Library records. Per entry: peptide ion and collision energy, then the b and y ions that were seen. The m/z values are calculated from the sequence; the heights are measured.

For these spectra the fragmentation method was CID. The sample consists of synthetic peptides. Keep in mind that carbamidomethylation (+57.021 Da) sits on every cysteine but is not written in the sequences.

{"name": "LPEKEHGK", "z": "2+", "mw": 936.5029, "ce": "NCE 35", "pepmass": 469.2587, "mzs": [204.134,211.144,299.166,341.193,412.717,597.324,598.331,727.373,734.383,791.405,824.426], "intensities": [3,7,4,7,100,10,7,25,17,4,9], "label": ["y2","b2","b5 2+","y3","y7 2+","b5","y5","y6","b6","b7","y7"]}

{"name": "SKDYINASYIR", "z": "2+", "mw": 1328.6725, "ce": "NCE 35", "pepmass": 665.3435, "mzs": [216.134,288.203,331.161,361.179,362.193,396.698,418.735,440.214,451.266,494.225,500.267,521.746,538.298,578.288,607.309,609.336,621.828,721.352,723.378,792.389,836.462,879.421,999.526,1042.484,1114.553,1155.568,1242.648], "intensities": [10,4,14,1,1,1,1,1,9,13,1,1,22,1,28,22,8,5,90,8,55,4,54,3,100,8,1], "label": ["b2","y2","b3","b6 2+","y6 2+","b7 2+","y7 2+","b8 2+","y3","b4","y8 2+","b9 2+","y4","b10 2+","b5","y5","y10 2+","b6","y6","b7","y7","b8","y8","b9","y9","b10","y10"]}

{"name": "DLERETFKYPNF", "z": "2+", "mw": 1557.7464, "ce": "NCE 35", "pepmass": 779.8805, "mzs": [229.118,280.129,358.161,377.182,408.208,446.214,510.261,514.262,523.253,540.245,591.793,601.304,640.320,643.305,665.825,668.340,697.341,722.367,744.352,815.409,891.421,916.456,1019.516,1045.499,1182.579,1201.600,1279.632,1330.643,1393.675], "intensities": [1,5,1,56,1,1,1,3,3,36,10,11,9,6,4,7,11,44,9,3,20,3,79,2,100,1,1,1,1], "label": ["b2","y2","b3","y3","y6 2+","b7 2+","b8 2+","b4","y8 2+","y4","b9 2+","y9 2+","b10 2+","b5","y10 2+","y5","b11 2+","y11 2+","b6","y6","b7","y7","b8","y8","b9","y9","b10","y10","b11"]}

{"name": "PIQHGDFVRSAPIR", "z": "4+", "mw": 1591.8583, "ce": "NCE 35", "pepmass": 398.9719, "mzs": [175.119,193.132,211.144,228.650,233.814,238.634,267.145,272.166,288.203,315.859,324.659,339.203,350.217,350.854,373.209,379.865,385.256,403.544,418.895,435.895,447.727,456.293,461.581,473.285,473.589,476.262,499.276,525.778,530.799,533.283,543.325,559.309,569.294,604.812,627.839,648.310,653.339,699.426,709.881,795.378,894.447,945.563], "intensities": [4,1,6,1,1,20,6,1,2,1,10,4,1,7,1,4,8,1,18,2,1,100,5,31,31,2,23,1,19,1,4,73,1,6,29,1,1,1,1,1,1,1], "label": ["y1","y3 2+","b2","y4 2+","y6 3+","b4 2+","b5 2+","y5 2+","y2","y8 3+","b6 2+","b3","y6 2+","b9 3+","y10 3+","b10 3+","y3","b11 3+","y11 3+","b12 3+","b8 2+","y4","y12 3+","y8 2+","b13 3+","b4","y13 3+","b9 2+","y9 2+","b5","y5","y10 2+","b10 2+","b11 2+","y11 2+","b6","b12 2+","y6","b13 2+","b7","b8","y8"]}

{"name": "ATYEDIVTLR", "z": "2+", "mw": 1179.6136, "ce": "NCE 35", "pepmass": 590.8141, "mzs": [173.092,175.119,288.203,301.205,336.155,389.251,423.240,465.198,488.319,504.772,555.295,580.225,601.403,693.309,716.430,792.377,845.473,893.425,1006.509,1008.536,1109.584], "intensities": [3,2,11,1,2,67,1,12,60,100,7,8,19,24,48,25,35,5,5,39,1], "label": ["b2","y1","y2","y5 2+","b3","y3","y7 2+","b4","y4","y8 2+","y9 2+","b5","y5","b6","y6","b7","y7","b8","b9","y8","y9"]}